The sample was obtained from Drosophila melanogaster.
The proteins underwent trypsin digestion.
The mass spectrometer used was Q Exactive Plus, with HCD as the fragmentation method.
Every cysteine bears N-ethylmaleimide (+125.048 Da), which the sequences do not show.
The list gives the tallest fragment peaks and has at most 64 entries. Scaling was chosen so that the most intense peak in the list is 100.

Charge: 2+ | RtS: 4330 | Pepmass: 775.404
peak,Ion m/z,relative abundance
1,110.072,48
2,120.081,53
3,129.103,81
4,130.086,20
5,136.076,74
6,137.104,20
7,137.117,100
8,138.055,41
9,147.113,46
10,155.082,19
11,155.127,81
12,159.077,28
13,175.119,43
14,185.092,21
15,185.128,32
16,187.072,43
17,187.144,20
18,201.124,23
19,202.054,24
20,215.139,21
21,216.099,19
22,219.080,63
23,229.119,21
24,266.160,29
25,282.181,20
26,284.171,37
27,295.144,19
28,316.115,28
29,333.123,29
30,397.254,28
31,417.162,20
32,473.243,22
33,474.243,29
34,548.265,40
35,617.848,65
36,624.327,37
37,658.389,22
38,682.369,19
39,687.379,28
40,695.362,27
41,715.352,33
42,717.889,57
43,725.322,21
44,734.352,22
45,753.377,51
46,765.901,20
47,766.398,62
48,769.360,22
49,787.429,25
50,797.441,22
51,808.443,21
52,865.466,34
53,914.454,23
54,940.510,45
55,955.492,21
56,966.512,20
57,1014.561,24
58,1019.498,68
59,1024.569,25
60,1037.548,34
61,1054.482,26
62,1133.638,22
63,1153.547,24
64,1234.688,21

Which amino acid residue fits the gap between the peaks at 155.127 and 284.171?
Peak-to-peak difference 129.044; matches glutamate (E), residue mass 129.043.

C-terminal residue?
K, lysine.

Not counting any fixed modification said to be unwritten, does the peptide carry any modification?
Yes. Modification list: a heavy SILAC label on K6 and a heavy SILAC label on K14.

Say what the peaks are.
y1-H2O: 137.117
y1: 155.127
a2: 159.077
b2: 187.072
y2-H2O: 266.160
y2: 284.171
b3: 316.115
y3: 397.254
b4: 417.162
y11++: 617.848
y12++: 682.369
y13++: 717.889
b7: 725.322
precursor-H2O++: 766.398
y8: 940.510
b10: 1054.482
y10: 1133.638
b11: 1153.547
y11: 1234.688

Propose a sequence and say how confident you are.
DAETGK[+8.0142]DLSEVLEK[+8.0142] [0.99]

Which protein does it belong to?
Prolyl endopeptidase (Dmel\CG5355, Q9VKW5), residues 203 to 216; the same sequence is also encoded elsewhere (other genes: 1).

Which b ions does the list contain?
b2, b3, b4, b7, b10 and b11.

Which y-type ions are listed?
y1, y2, y3, y8, y10, y11, y12 and y13.